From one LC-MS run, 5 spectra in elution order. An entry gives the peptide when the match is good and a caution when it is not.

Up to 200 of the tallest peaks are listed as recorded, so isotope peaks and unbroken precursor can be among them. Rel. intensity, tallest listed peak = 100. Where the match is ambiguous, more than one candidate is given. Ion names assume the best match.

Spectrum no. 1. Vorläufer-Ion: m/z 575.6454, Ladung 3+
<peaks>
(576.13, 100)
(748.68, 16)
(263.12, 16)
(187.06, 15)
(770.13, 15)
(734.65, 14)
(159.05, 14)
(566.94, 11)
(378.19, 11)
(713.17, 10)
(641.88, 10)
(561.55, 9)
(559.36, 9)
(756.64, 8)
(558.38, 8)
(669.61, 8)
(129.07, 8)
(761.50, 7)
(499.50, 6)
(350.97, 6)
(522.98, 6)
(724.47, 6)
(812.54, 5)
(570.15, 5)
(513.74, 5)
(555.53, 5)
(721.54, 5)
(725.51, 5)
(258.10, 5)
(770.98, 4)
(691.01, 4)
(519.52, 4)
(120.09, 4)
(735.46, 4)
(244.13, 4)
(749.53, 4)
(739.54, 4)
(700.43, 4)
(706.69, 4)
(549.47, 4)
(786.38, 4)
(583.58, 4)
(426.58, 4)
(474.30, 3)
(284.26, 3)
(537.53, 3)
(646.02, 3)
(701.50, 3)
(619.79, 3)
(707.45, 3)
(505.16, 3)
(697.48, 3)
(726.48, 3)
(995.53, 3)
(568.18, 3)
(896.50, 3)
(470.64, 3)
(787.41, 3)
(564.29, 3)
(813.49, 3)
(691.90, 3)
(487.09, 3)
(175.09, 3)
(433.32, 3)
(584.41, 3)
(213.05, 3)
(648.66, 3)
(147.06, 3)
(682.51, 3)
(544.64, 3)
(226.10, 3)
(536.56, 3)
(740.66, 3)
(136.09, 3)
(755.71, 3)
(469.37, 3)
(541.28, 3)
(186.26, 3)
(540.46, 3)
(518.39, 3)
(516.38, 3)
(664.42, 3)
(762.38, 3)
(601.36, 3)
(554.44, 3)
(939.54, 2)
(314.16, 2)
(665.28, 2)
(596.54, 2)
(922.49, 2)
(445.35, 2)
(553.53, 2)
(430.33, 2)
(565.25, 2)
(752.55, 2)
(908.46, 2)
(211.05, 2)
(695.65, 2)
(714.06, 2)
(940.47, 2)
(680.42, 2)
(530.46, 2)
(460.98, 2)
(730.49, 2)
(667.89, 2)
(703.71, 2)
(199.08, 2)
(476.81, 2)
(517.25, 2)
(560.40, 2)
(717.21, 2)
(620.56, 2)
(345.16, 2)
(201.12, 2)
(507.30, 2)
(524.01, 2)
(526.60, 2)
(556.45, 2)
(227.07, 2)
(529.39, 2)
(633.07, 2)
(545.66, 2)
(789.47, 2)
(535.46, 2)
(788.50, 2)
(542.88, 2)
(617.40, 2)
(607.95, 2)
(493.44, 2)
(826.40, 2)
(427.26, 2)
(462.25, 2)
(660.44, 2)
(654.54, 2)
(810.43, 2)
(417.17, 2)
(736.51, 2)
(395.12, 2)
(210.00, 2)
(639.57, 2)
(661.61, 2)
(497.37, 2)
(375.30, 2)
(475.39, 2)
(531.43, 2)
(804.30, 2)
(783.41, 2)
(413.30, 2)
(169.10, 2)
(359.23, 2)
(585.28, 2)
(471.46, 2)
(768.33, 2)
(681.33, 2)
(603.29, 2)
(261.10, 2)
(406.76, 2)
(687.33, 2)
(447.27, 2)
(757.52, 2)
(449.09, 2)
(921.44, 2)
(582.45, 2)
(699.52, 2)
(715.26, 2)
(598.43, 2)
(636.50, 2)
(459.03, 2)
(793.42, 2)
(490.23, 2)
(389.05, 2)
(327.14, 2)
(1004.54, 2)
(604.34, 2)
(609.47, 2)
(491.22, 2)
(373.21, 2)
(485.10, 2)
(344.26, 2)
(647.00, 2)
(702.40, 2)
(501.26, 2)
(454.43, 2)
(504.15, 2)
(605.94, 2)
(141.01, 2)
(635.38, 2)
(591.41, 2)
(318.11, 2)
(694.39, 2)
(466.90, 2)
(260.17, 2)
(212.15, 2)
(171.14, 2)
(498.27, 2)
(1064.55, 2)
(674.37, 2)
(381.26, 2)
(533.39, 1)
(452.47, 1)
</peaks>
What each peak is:
147.06	y1
284.26	y2
413.30	y3
541.28	y4
654.54	y5
783.41	y6
896.50	y7
995.53	y8
669.61	y11++
713.17	y12++
748.68	y13++
499.50	y13+++
522.98	y14+++
159.05	b1
721.54	b13++
129.07	y1-H2O
Proposed peptide: [Carbamyl]-DAASVDKVLELKEHK
Confidence: medium
Could also be: DAASVDKVLELK[Carbamyl]EHK (very low)
From protein: Heterogeneous nuclear ribonucleoprotein D-like (HNRNPDL, O14979)
Location: 198-212

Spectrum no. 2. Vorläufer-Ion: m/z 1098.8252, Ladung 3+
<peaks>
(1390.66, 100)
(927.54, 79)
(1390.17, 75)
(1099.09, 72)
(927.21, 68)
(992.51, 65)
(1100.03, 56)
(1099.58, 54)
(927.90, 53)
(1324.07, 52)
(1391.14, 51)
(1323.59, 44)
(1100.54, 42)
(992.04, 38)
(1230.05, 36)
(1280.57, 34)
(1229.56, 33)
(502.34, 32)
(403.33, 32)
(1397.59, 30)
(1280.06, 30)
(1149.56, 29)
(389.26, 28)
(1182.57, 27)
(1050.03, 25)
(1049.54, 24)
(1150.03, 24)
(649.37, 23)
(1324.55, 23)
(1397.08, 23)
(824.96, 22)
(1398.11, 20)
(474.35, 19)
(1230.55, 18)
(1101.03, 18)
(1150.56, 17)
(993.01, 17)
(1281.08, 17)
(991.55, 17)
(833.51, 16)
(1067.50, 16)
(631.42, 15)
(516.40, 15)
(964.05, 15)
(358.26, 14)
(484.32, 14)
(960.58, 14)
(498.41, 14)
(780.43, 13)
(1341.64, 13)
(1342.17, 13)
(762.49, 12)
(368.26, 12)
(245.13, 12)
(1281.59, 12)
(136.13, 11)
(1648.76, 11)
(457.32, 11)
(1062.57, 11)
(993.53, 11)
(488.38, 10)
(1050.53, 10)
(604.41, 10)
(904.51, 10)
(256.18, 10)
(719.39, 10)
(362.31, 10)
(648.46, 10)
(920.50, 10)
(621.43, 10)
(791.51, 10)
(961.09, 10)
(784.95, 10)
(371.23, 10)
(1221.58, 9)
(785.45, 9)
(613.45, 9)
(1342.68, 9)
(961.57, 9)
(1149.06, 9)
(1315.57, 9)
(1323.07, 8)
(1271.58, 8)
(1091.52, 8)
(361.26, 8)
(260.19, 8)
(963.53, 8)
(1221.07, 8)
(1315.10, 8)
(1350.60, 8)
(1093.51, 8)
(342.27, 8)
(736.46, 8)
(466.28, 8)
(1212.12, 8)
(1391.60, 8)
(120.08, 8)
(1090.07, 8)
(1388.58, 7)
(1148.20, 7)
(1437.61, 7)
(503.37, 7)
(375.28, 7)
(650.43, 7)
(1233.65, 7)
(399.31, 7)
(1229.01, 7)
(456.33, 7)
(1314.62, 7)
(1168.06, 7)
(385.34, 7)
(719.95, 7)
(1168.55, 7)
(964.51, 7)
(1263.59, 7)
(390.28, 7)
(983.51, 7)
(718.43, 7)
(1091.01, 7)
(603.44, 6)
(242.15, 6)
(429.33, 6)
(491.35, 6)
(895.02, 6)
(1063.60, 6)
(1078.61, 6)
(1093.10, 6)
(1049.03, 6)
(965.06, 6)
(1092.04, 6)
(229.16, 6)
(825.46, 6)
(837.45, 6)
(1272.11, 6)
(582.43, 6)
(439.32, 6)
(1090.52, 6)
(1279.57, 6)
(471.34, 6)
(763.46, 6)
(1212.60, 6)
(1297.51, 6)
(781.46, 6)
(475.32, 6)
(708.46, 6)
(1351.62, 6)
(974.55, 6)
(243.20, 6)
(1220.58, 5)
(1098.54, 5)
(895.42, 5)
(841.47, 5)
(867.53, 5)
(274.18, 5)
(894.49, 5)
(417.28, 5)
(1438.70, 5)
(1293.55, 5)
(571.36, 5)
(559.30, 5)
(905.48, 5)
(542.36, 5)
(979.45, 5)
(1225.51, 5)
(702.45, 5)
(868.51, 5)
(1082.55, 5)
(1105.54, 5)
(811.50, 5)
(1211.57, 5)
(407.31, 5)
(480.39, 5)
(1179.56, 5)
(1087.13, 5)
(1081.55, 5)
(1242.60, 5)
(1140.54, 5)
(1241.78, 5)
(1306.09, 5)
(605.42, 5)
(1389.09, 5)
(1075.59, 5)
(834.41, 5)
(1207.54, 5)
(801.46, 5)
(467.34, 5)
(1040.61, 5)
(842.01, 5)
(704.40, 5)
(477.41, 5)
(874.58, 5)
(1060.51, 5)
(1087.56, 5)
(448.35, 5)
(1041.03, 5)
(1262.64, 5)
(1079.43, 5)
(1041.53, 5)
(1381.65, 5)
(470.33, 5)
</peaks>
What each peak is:
362.31	y3
477.41	y4
648.46	y6
762.49	y7
833.51	y8
904.51	y9
991.55	y10
1062.57	y11
1149.56	y12
1263.59	y13
1350.60	y14
1437.61	y15
784.95	y16++
963.53	y19++
992.04	y20++
1049.54	y21++
1230.05	y24++
1280.57	y25++
1323.59	y26++
1397.59	y27++
260.19	b3
389.26	b4
502.34	b5
649.37	b6
736.46	b7
837.45	b8
371.23	b4-H2O
484.32	b5-H2O
718.43	b7-H2O
920.50	b17-H2O++
361.26	a4
474.35	a5
621.43	a6
1341.64	a13
631.42	y6-NH3 or b6-H2O
719.39	y15++ or b7-NH3
390.28	b4 isotope
503.37	b5 isotope
650.43	b6 isotope
763.46	y7 isotope
834.41	y8 isotope
905.48	y9 isotope
1063.60	y11 isotope
1438.70	y15 isotope
Proposed peptide: GSDELFSTC[Carbamidomethyl]VTN[Deamidated]GPFIMSSNSASAANGNDSKK
Confidence: fairly high
Could also be: n/a
Mass error: +2.6 ppm
Matched intensity: 24%
From protein: Polypyrimidine tract-binding protein 1 (PTBP1, P26599)
Location: 15-46

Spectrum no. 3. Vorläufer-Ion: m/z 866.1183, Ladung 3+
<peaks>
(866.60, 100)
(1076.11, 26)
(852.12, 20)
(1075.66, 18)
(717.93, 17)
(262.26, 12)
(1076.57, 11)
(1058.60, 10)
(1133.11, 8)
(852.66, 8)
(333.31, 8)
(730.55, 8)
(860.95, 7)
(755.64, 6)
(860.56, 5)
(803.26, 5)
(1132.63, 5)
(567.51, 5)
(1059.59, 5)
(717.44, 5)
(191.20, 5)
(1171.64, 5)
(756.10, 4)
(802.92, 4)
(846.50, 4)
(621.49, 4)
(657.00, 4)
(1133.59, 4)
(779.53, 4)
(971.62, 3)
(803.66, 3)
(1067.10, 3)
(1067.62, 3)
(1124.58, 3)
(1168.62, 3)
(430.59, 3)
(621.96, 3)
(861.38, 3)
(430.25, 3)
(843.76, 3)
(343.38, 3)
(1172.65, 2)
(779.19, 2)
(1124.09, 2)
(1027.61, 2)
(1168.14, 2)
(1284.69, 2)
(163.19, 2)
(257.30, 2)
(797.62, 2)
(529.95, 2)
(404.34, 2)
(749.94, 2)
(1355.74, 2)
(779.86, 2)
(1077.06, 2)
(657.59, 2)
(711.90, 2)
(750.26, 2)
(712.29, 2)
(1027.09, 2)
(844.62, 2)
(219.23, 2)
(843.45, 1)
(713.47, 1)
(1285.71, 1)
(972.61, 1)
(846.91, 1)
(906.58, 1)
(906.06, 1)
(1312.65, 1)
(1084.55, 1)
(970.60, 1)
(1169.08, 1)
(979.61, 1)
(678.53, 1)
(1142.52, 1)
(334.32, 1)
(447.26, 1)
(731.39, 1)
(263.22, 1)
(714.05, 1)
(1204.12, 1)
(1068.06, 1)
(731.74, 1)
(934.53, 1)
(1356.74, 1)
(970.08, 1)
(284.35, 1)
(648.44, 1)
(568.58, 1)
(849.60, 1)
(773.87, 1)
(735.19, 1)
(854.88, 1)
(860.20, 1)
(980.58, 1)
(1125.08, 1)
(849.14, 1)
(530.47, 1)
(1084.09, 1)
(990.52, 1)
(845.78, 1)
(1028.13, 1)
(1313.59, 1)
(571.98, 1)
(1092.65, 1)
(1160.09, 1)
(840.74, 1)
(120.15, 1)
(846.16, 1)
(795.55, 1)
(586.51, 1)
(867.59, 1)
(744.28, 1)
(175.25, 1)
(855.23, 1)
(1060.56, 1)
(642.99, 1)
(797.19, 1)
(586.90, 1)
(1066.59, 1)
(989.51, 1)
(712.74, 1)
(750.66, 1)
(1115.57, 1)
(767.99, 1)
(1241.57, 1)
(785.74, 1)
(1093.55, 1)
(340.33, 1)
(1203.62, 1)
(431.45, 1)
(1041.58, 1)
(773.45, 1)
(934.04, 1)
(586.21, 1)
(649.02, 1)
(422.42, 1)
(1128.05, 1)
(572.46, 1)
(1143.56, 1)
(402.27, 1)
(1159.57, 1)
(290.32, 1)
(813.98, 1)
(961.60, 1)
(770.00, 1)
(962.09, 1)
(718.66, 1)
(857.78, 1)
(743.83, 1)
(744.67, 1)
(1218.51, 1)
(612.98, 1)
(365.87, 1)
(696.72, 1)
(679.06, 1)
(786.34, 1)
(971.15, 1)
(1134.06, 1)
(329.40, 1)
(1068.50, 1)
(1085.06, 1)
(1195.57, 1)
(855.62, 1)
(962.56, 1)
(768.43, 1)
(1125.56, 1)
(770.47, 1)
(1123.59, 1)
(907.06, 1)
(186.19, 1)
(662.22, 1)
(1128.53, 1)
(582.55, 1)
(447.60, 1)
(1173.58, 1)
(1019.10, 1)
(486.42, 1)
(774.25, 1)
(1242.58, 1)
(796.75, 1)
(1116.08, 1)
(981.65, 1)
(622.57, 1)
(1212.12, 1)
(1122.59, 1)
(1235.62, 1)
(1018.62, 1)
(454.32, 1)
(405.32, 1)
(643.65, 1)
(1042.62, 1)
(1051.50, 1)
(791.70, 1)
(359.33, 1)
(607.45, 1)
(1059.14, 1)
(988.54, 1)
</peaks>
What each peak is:
175.25	y1
343.38	y3
430.59	y4
567.51	y5
730.55	y6
843.76	y7
971.62	y8
1058.60	y9
1171.64	y10
1284.69	y11
1075.66	y19++
1132.63	y20++
755.64	y20+++
779.53	y21+++
803.26	y22+++
191.20	b1
262.26	b2
333.31	b3
447.26	b4
621.49	b11++
657.00	b12++
1124.58	b10-H2O
163.19	a1
860.56	p-H2O+++
120.15	immonium F
431.45	y4 isotope
568.58	y5 isotope
731.39	y6 isotope
844.62	y7 isotope
972.61	y8 isotope
1172.65	y10 isotope
1285.71	y11 isotope
Proposed peptide: [Carbamyl]-FAANPNQNKNVALLSQLYHSPAR
Confidence: fairly high
Could also be: n/a
Mass error: +0.9 ppm
Matched intensity: 26%
From protein: ELAV-like protein 1 (ELAVL1, Q15717)
Location: 183-205

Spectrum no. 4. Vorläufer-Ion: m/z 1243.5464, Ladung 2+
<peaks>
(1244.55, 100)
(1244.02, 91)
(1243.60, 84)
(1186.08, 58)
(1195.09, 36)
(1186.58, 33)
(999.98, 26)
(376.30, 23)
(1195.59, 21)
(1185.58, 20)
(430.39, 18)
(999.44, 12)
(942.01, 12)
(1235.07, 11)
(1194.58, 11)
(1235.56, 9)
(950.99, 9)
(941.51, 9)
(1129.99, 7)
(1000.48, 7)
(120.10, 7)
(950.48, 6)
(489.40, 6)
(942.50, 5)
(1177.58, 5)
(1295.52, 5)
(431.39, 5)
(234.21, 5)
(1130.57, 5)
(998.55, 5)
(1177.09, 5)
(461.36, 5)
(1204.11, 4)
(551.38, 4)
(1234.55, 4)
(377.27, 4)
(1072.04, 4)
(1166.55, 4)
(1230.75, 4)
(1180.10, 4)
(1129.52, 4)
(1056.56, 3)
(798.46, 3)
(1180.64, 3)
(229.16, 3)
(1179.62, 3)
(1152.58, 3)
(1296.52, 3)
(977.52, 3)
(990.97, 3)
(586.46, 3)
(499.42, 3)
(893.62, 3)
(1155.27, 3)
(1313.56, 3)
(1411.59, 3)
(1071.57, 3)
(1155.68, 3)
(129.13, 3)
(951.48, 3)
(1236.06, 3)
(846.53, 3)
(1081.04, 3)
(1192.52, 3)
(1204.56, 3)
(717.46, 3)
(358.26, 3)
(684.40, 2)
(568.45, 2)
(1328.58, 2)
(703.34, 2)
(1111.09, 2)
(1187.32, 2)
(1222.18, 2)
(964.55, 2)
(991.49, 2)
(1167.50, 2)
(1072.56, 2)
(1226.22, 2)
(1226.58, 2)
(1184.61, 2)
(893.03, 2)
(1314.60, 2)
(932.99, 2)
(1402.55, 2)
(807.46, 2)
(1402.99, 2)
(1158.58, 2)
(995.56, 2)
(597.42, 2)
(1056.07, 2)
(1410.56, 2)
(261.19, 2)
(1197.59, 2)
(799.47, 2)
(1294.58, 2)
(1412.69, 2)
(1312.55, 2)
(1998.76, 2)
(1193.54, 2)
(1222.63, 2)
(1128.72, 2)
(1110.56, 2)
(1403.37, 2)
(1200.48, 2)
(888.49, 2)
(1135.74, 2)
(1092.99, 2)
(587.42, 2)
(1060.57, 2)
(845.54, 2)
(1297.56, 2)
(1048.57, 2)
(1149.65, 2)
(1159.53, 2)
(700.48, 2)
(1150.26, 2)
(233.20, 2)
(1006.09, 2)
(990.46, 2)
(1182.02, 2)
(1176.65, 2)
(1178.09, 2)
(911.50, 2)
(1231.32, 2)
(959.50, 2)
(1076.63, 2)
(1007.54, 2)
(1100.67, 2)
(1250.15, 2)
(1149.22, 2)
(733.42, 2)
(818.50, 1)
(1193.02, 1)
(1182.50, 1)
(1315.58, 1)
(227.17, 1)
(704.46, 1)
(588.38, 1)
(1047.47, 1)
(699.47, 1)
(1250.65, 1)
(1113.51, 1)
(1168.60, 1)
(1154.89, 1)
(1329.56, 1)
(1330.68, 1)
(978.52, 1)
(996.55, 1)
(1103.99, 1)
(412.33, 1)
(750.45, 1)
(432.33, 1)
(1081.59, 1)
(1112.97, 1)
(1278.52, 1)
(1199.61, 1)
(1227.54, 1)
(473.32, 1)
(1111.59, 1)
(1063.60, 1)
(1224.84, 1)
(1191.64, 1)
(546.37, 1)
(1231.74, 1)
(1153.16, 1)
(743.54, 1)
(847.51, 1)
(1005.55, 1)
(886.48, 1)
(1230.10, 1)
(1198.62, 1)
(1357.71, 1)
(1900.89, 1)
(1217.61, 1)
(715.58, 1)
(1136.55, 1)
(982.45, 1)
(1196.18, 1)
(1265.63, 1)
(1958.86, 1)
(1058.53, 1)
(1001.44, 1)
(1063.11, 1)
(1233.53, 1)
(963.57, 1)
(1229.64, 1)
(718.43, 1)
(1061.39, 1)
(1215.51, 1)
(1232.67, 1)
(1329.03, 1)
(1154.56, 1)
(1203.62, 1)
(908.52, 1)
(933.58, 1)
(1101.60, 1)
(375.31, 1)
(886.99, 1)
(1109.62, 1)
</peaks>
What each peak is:
234.21	y2
430.39	y4
597.42	y5
684.40	y6
798.46	y7
911.50	y8
998.55	y9
1158.58	y10
1295.52	y11
1900.89	y16
999.44	y17++
229.16	b2
376.30	b3
489.40	b4
715.58	b6
846.53	b7
977.52	b8
1076.63	b9
1191.64	b10
1328.58	b11
412.33	y4-H2O
499.42	y5-H3PO4
700.48	y7-H3PO4
1060.57	y10-H3PO4
1197.59	y11-H3PO4
942.01	y16-H2O++
950.48	y17-H3PO4++
358.26	b3-H2O
568.45	b5-H2O
959.50	b8-H2O
1058.53	b9-H2O
1958.86	b17-H3PO4
461.36	a4
818.50	a7
1048.57	a9
1194.58	p-H3PO4++
120.10	immonium F
377.27	b3 isotope
431.39	y4 isotope
799.47	y7 isotope
847.51	b7 isotope
978.52	b8 isotope
1061.39	y10-H3PO4 isotope
1159.53	y10 isotope
1198.62	y11-H3PO4 isotope
1296.52	y11 isotope
Proposed peptide: LDFLPEMMVDHC[Carbamidomethyl]SLNSS[Phospho]PVSK
Confidence: fairly high
Could also be: LDFLPEMMVDHC[Carbamidomethyl]SLNS[Phospho]SPVSK (very low)
Mass error: +2.2 ppm
Matched intensity: 19%
From protein: Isoform 4 of CUGBP Elav-like family member 1 (CELF1, Q92879-4)
Location: 6-26

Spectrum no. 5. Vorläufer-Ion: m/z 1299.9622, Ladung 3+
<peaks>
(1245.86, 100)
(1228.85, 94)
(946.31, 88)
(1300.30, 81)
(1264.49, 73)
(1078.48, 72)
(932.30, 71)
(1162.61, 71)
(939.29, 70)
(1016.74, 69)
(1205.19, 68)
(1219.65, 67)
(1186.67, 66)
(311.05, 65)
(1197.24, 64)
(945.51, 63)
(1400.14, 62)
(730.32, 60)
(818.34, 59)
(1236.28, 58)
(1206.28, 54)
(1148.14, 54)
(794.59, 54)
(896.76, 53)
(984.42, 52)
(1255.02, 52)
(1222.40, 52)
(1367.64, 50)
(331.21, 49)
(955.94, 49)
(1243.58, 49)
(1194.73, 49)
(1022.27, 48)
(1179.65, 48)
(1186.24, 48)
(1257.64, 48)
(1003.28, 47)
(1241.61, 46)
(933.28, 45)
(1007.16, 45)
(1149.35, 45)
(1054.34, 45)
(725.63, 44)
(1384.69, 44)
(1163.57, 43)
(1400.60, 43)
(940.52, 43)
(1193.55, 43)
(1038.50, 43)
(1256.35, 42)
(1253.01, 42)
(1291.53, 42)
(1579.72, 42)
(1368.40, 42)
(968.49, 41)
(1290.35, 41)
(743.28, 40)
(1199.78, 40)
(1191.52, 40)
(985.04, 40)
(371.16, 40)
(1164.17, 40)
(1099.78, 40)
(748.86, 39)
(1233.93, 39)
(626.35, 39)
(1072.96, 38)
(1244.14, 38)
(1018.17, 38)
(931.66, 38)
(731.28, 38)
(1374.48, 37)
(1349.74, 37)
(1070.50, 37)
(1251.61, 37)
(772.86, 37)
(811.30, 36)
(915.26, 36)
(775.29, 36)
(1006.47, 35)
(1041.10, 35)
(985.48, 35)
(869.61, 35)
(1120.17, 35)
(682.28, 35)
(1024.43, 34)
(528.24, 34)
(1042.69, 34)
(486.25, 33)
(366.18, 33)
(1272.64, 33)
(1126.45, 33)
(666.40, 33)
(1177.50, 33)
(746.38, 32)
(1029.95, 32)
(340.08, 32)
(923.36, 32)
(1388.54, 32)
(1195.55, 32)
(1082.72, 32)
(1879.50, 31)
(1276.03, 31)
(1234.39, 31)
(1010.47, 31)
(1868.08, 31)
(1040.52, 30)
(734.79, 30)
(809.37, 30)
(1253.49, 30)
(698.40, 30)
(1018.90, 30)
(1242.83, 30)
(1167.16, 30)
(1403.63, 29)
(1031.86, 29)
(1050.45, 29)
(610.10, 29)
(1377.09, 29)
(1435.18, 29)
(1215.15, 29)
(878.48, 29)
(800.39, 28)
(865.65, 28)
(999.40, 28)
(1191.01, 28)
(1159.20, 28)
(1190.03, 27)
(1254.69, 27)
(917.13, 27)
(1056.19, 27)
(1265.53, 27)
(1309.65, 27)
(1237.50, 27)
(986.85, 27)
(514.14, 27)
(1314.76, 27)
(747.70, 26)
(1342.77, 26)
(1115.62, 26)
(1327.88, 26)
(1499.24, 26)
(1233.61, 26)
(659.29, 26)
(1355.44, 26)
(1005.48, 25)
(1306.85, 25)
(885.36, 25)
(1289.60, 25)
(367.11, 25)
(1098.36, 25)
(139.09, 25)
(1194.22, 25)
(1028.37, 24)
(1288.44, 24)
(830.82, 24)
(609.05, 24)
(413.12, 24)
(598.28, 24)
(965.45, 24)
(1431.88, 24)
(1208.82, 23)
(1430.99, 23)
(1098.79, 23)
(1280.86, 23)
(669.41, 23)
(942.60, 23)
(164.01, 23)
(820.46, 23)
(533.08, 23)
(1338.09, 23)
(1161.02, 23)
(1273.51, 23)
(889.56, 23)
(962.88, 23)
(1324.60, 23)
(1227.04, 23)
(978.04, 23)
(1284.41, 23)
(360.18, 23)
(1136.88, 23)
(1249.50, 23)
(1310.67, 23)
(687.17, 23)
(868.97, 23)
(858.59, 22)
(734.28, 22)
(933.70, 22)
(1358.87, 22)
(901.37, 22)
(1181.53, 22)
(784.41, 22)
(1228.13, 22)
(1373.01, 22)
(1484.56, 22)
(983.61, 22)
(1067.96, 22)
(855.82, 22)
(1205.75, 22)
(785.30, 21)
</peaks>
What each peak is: none
Proposed peptide: none found

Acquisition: organism=Homo sapiens. Protease: trypsin. Note that the data were acquired on Orbitrap Fusion Lumos with HCD fragmentation. Expect fragment mass errors of up to 0.5 m/z.